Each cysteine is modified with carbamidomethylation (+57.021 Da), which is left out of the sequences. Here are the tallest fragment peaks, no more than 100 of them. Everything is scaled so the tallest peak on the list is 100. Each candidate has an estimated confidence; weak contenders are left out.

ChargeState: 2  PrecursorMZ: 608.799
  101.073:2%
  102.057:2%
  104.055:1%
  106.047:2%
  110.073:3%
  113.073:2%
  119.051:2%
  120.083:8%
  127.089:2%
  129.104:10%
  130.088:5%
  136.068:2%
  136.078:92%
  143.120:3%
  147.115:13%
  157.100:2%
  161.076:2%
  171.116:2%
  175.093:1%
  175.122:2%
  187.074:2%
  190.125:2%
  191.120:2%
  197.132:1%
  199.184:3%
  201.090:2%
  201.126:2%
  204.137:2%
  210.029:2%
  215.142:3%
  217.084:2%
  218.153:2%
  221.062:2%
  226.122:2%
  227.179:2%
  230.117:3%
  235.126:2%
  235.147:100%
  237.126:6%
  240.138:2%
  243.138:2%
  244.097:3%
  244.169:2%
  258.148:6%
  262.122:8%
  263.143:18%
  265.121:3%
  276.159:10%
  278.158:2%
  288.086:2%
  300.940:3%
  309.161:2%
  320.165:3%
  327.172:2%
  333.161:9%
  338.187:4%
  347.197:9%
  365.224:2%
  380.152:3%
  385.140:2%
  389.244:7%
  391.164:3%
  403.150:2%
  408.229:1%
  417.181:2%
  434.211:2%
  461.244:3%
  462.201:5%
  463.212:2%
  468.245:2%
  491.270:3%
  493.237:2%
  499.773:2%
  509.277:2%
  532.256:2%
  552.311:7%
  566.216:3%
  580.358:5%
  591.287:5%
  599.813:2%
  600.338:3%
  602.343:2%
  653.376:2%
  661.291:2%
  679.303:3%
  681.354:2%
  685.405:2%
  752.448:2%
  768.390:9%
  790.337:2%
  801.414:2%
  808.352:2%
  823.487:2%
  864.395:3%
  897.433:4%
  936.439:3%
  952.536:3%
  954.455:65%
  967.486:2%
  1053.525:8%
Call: YVGESEYLEK (99%)
Elemental formula: C55H81N11O20
Calculated monoisotopic mass: 1215.5659 Da
Backbone bonds with an ion: 9 of 9
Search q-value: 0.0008
Source protein: Large ribosomal subunit protein uL1 (rplA, A0A1D2KCY2)
Residues: 94-103
Neutral mass: 1215.583 Da
Termini: one end was not made by the enzyme
Order not shown by the fragments: none
Peaks accounted for:
* 147.115 = y1
* 276.159 = y2
* 389.244 = y3
* 552.311 = y4
* 681.354 = y5
* 768.390 = y6
* 897.433 = y7
* 954.455 = y8
* 1053.525 = y9
* 263.143 = b2
* 320.165 = b3
* 129.104 = y1-H2O
* 130.088 = y1-NH3
* 258.148 = y2-H2O
* 936.439 = y8-H2O
* 235.147 = a2
* 157.100 = internal VG
* 187.074 = internal GE
* 215.142 = internal LE-CO
* 217.084 = internal ES
* 243.138 = internal LE
* 380.152 = internal SEY
* 403.150 = internal GESE
* 493.237 = internal SEYL
* 102.057 = imm. E
* 136.078 = imm. Y

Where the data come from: Sample details: material: bacterial cells; medium: meat simulation medium; time: exponential growth phase. Digestion: trypsin. Mass spectrometer Q Exactive HF-X, fragmentation HCD.